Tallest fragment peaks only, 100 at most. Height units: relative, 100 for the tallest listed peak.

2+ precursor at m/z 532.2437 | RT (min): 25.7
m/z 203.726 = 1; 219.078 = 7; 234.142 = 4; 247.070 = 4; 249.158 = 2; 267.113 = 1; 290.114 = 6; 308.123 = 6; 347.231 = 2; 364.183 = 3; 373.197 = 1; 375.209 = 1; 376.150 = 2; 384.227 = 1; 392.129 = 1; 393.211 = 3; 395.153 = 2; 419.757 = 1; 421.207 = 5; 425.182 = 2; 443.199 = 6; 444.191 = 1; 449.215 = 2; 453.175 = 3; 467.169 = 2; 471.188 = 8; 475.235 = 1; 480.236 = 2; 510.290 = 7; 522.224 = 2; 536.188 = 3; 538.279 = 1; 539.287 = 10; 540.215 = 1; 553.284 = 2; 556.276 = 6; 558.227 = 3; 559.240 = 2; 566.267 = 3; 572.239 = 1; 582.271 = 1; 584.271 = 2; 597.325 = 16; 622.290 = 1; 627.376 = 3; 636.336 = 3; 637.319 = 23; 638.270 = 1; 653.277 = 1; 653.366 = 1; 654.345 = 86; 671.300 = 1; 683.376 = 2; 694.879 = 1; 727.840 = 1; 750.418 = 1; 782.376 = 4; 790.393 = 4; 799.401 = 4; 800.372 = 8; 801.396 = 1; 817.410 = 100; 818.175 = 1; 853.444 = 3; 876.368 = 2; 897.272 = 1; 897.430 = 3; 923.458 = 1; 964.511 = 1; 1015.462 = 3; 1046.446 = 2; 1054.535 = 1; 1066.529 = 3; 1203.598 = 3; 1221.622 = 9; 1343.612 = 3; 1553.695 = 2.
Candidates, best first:
* DMYGSYISK: 0.99
Mods: none
Formula: C47H70N10O16S
Theoretical neutral mass: 1062.4692 Da
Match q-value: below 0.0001
Observed mass: 1062.473 Da
Order taken from the database: D1-M2, S8-K9
Peak labels: 234.142 [y(2)+ +SK] | 347.231 [y(3)+ +I] | 510.290 [y(4)+ +Y] | 597.325 [y(5)+ +S] | 654.345 [y(6)+ +G] | 817.410 [y(7)+ +Y] | 247.070 [b(2)+ +DM] | 636.336 [y(6)-H2O+] | 637.319 [y(6)-NH3+] | 799.401 [y(7)-H2O+] | 800.372 [y(7)-NH3+] | 392.129 [b(3)-H2O+] | 536.188 [b(5)-H2O+] | 219.078 [a(2)+] | 290.114 [internal-YGS-H2O] | 308.123 [internal-YGS] | 421.207 [internal-GSYI] | 471.188 [internal-YGSY]

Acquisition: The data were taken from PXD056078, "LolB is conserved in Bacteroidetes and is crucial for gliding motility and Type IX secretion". organism=Flavobacterium johnsoniae. For digestion, trypsin was used. Instrument of acquisition: timsTOF Pro.